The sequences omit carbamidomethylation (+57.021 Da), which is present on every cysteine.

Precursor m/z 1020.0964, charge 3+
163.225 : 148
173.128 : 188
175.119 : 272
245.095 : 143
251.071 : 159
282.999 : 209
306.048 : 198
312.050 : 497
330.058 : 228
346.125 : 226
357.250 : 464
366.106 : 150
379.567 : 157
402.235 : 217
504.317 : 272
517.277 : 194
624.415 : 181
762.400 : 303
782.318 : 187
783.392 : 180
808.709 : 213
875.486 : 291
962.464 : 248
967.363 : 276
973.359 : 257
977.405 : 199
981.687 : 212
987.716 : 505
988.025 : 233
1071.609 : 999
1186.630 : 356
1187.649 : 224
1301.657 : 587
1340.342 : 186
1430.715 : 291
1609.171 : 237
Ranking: no peptide assigned

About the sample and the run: Organisms in this study: Saccharomyces cerevisiae and Homo sapiens. Conditions of this sample: extract: phosphopeptides (Fe(III)-IMAC enrichment). MS/MS acquired on Orbitrap Fusion Lumos.